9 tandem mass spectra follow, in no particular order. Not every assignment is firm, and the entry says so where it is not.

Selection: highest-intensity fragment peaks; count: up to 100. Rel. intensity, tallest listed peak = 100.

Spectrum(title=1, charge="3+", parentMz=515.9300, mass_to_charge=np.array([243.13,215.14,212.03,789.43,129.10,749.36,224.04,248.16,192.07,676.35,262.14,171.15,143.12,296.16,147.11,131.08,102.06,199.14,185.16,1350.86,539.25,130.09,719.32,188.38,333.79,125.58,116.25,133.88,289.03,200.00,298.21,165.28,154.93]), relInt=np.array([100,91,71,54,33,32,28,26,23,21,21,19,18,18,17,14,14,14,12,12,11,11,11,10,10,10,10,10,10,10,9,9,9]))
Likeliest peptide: not identified

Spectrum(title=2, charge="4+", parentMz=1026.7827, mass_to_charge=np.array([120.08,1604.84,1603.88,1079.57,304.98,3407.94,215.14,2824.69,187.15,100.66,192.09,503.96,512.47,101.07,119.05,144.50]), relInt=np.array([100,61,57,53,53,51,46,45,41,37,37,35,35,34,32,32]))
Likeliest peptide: LTLSELQGGSFTITNGGTFGSLMSTPILNSPQVGILGMHK
How sure: low, 60%
Assignments:
1603.88  y15
215.14  b2
187.15  a2
101.07  imm Q
120.08  imm F

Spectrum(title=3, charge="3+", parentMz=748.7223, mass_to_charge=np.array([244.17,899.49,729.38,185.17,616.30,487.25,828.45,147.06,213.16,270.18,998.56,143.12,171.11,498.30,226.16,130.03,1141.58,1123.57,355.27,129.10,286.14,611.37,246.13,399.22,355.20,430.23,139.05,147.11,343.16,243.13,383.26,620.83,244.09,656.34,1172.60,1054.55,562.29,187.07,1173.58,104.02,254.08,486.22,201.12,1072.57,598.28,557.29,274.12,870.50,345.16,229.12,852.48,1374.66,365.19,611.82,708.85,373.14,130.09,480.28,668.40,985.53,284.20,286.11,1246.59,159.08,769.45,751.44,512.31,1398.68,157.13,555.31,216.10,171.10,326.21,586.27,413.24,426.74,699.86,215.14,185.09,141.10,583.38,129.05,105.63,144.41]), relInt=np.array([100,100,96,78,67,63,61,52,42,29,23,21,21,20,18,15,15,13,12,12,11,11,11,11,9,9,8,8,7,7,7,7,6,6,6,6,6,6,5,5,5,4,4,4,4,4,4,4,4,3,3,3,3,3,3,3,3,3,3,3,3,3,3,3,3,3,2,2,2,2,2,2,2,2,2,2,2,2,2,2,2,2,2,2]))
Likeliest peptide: no confident match

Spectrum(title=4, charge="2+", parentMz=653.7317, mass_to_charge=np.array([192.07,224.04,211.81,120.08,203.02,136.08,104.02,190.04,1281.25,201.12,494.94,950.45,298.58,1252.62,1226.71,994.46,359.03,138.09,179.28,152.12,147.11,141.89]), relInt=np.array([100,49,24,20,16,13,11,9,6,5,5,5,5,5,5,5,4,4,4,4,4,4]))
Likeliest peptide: unknown

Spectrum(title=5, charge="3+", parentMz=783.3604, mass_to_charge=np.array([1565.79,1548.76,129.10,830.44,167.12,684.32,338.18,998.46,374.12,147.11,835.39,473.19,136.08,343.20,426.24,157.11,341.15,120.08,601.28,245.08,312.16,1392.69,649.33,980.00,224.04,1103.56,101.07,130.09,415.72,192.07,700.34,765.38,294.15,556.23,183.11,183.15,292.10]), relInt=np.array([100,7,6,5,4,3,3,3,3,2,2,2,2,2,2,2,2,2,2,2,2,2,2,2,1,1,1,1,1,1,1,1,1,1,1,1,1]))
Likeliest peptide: EHVDPDTQEVTVYGEPVDYR
How sure: low, 60%
Assignments:
338.18  y2
649.33  y5
835.39  y7
998.46  y8
157.11  y1-H2O
101.07  imm Q
136.08  imm Y

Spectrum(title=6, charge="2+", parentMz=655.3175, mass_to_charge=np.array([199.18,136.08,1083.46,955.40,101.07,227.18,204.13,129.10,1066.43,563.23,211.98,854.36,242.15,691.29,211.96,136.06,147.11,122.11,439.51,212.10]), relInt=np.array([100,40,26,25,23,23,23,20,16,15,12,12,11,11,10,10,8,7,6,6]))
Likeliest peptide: KTPDYEEDKGK
How sure: low, 60%
Assignments:
147.11  y1
204.13  y2
129.10  y1-H2O
136.08  imm Y

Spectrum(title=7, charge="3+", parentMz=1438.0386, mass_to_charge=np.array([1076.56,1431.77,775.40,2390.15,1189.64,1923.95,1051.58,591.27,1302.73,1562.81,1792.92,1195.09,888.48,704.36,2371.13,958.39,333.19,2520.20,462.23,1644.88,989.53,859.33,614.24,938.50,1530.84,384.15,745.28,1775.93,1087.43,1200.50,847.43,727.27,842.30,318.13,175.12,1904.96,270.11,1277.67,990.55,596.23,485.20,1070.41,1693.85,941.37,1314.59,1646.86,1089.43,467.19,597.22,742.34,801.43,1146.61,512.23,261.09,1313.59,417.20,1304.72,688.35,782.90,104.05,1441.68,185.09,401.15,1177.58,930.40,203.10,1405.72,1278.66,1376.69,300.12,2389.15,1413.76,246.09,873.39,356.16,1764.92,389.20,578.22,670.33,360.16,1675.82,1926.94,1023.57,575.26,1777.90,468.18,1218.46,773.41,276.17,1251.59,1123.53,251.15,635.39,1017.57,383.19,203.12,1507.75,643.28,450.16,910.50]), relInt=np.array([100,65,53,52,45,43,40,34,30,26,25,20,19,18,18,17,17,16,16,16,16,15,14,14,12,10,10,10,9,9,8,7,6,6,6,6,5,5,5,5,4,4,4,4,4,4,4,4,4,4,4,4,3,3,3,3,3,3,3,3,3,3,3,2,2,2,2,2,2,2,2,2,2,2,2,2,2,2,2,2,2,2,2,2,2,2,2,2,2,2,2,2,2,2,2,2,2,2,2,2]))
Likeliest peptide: TTDVTGIIHLPEGVEMVMPGDNTEMNVELISTIAIEEGTR
How sure: high, 99%
Mods: none
Chemical formula: C183H303N47O66S3
Mass error: -0.5 ppm
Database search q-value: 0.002
Assignments:
175.12  y1
276.17  y2
333.19  y3
462.23  y4
591.27  y5
704.36  y6
775.40  y7
888.48  y8
989.53  y9
1076.56  y10
1189.64  y11
1302.73  y12
1431.77  y13
1530.84  y14
1644.88  y15
1775.93  y16
1904.96  y17
2389.15  y22
1195.09  y22++
2520.20  y23
203.10  b2
318.13  b3
417.20  b4
575.26  b6
688.35  b7
938.50  b9
1051.58  b10
1277.67  b12
1562.81  b15
1693.85  b16
847.43  b16++
1792.92  b17
1923.95  b18
1413.76  y13-H2O
2371.13  y22-H2O
1251.59  y23-H2O++
185.09  b2-H2O
300.12  b3-H2O
670.33  b7-H2O
1675.82  b16-H2O
2390.15  b23-H2O
389.20  a4
910.50  a9
1764.92  a17
246.09  int(MN)
251.15  int(IH)
261.09  int(EM)
270.11  int(PGD)
360.16  int(VEM)
383.19  int(PEGV)
384.15  int(PGDN)
401.15  int(MPGD)
485.20  int(PGDNT)
512.23  int(PEGVE)
614.24  int(PGDNTE)
643.28  int(PEGVEM)
104.05  imm M

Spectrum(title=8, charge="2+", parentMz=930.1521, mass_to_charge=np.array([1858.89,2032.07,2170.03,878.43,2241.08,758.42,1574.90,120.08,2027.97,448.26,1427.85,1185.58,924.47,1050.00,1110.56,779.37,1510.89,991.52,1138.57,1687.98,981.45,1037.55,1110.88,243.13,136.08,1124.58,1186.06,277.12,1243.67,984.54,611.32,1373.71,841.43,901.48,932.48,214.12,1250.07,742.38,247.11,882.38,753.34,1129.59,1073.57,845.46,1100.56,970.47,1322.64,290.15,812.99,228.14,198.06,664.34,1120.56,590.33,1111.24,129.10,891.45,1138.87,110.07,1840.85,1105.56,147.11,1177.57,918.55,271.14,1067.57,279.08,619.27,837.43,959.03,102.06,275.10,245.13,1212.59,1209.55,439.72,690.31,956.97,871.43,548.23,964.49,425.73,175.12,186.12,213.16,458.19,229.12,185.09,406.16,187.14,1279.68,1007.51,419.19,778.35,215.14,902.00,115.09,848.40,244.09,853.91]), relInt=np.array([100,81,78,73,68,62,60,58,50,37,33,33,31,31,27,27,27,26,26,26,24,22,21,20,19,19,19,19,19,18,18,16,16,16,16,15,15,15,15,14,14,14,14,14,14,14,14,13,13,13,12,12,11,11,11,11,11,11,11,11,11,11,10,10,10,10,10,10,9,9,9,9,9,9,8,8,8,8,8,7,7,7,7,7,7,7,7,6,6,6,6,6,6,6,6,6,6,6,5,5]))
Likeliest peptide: unidentified

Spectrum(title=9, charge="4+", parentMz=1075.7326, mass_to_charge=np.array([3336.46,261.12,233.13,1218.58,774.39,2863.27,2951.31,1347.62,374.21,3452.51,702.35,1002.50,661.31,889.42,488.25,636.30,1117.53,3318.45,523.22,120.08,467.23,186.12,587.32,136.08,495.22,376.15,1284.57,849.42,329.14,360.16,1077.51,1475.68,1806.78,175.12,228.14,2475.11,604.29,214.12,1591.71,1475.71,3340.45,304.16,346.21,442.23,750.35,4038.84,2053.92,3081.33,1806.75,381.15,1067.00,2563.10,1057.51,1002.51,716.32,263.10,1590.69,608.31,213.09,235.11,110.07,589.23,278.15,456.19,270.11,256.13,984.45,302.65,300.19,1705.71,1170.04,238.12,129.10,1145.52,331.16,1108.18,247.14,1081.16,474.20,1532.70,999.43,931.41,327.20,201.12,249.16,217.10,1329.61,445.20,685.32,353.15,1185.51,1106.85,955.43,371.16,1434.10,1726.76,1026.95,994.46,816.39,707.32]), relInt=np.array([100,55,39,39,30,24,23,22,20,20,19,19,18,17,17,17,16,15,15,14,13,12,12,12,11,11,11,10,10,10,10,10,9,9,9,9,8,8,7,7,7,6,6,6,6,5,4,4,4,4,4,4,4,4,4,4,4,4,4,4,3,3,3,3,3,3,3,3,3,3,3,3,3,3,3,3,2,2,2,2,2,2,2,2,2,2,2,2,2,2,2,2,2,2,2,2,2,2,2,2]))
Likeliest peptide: FDPYINVDPGTMSPYQHGEVFVTDDGAETDLDLGHYER
How sure: high, 99%
Mods: none
Chemical formula: C190H271N47O66S
Mass error: -0.0 ppm
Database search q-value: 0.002
Assignments:
175.12  y1
304.16  y2
467.23  y3
604.29  y4
302.65  y4++
661.31  y5
331.16  y5++
774.39  y6
889.42  y7
1002.50  y8
1117.53  y9
1218.58  y10
1347.62  y11
1475.68  y13
1590.69  y14
1705.71  y15
1806.78  y16
1026.95  y18++
2475.11  y22
2863.27  y25
3081.33  y27
1591.71  y28++
3336.46  y30
263.10  b2
360.16  b3
523.22  b4
636.30  b5
750.35  b6
849.42  b7
1329.61  y11-H2O
3318.45  y30-H2O
235.11  a2
495.22  a4
608.31  a5
186.12  int(NV-CO)
201.12  int(VT)
213.09  int(DP)
214.12  int(NV)
228.14  int(IN)
233.13  int(PY-CO)
238.12  int(PGT-H2O)
247.14  int(VF)
256.13  int(PGT)
261.12  int(PY)
270.11  int(DPG)
327.20  int(INV)
329.14  int(NVD)
346.21  int(VFV)
371.16  int(DPGT)
374.21  int(PYI)
376.15  int(DPY)
442.23  int(INVD)
445.20  int(TDLD)
488.25  int(PYIN)
587.32  int(PYINV)
702.35  int(PYINVD)
110.07  imm H
120.08  imm F
136.08  imm Y

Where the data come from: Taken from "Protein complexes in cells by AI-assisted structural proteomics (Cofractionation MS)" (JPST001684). The sample was sourced from Bacillus subtilis subsp. subtilis str. 168. Enzyme: trypsin. MS used: Q Exactive.